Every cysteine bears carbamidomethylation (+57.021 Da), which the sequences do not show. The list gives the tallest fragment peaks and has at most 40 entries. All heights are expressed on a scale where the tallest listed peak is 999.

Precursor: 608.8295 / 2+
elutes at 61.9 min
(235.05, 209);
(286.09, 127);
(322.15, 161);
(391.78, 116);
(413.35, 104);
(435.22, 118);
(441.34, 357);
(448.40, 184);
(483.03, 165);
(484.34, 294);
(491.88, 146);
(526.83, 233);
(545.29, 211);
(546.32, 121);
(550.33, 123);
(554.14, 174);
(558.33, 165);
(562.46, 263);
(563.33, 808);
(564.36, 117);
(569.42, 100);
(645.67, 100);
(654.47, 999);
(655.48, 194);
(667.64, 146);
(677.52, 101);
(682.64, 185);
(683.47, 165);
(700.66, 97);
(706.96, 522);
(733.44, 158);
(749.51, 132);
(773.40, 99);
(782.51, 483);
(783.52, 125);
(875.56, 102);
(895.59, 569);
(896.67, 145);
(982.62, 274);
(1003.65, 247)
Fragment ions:
235.05	y2
322.15	y3
435.22	y4
563.33	y5
733.44	y7
875.56	y9
1003.65	y10
413.35	b4
484.34	b5
654.47	b7
782.51	b8
391.78	b8^2
895.59	b9
982.62	b10
491.88	b10^2
545.29	y5-18
564.36	y5 isotope
655.48	b7 isotope
783.52	b8 isotope
896.67	b9 isotope
Putative peptide: NVKAAGIQLSSE, almost certain
Formula: C51H89N15O19 | Theoretical neutral mass: 1215.6459 Da | Explained intensity: 61% | Species: Schizosaccharomyces pombe | Observed mass: 1215.644 Da | Order taken from the database: N1-V2, G6-I7, S11-E12

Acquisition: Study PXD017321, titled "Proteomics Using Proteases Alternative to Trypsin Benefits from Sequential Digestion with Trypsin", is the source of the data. Biological source: Schizosaccharomyces pombe OY26. The sample: strain: oy26; material: whole cell lysate; extract: in-gel digest with GluC. Digestion enzyme: Glu-C. The spectra come from LTQ Orbitrap Elite, and fragmentation was by CID. MS2 resolution: low (0.5 m/z tolerance).